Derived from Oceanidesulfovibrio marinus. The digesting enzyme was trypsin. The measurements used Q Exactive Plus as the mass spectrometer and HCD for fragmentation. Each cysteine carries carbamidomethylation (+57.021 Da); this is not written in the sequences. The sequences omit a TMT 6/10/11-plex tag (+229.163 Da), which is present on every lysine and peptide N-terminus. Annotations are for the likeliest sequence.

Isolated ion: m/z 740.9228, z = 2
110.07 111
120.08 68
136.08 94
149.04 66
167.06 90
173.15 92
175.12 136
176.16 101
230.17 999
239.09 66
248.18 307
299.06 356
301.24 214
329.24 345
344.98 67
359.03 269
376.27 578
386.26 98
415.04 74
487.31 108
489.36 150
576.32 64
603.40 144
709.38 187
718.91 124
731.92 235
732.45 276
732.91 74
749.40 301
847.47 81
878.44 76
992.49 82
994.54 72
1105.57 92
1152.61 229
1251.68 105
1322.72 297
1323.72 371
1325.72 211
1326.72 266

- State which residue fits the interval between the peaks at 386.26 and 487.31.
  Taking the difference yields 101.05, in agreement with threonine (T), residue mass 101.05.

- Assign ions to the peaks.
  [(376.27, "y1"), (489.36, "y2"), (603.40, "y3"), (732.45, "y4"), (847.47, "y5"), (994.54, "y6"), (1152.61, "y8"), (329.24, "b1"), (386.26, "b2"), (487.31, "b3"), (749.40, "b5"), (878.44, "b6"), (992.49, "b7"), (1105.57, "b8"), (301.24, "a1"), (731.92, "precursor-H2O++"), (120.08, "imm(F)"), (230.17, "tag ion")]

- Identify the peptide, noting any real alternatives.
  VGTFDENLK
Certainty: firm, 99%

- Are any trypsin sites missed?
  Count: 0.

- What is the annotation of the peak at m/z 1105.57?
  Assignment for m/z 1105.57: b8, i.e. the first 8 residues (VGTFDENL), charge 1+.

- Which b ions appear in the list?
  b1, b2, b3, b5, b6, b7 and b8.